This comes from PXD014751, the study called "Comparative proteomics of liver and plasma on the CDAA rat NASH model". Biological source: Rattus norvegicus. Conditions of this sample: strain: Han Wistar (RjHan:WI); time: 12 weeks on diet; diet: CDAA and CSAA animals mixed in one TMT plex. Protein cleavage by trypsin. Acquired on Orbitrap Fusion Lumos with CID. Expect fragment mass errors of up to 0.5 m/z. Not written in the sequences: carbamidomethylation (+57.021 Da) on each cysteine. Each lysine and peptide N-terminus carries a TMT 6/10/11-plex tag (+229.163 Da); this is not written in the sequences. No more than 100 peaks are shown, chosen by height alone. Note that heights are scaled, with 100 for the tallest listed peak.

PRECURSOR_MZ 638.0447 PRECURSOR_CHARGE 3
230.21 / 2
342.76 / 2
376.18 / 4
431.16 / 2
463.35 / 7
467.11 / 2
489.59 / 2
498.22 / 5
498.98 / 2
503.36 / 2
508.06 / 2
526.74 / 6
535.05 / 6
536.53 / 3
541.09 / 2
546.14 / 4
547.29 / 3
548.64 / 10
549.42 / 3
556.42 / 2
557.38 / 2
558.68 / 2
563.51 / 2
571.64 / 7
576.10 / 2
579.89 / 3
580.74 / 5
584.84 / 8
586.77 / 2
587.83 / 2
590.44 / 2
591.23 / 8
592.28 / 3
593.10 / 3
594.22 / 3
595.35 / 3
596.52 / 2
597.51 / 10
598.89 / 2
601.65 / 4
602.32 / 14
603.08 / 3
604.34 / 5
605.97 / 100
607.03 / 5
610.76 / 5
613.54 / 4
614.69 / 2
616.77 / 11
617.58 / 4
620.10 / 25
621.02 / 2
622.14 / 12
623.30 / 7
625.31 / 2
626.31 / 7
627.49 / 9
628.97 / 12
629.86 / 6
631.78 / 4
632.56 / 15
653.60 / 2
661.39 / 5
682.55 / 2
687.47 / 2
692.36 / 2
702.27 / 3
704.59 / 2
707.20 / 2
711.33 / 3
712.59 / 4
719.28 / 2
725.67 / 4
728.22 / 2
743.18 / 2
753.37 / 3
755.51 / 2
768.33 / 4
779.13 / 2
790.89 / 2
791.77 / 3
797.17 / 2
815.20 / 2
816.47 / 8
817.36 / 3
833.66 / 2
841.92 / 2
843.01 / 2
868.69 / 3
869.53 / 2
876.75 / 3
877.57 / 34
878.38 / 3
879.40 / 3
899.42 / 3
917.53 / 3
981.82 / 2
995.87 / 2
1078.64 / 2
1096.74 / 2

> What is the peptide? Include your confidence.
1. FKFNTPQQSK (very strong)

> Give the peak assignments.
376.18 = y_1; 463.35 = y_2; 548.64 = b_5²⁺; 591.23 = y_3; 592.28 = y_3 iso1; 597.51 = b_6²⁺; 719.28 = y_4; 816.47 = y_5; 817.36 = y_5 iso1; 917.53 = y_6; 1096.74 = b_5

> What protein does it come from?
Obg-like ATPase 1 (Ola1, A0JPJ7), residues 385 to 394.

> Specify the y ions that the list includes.
y1, y2, y3, y4, y5 and y6.

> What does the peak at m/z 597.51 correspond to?
The peak at m/z 597.51 is b_6²⁺: the first 6 residues (FKFNTP), charge 2+.

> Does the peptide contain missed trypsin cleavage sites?
1, after K2.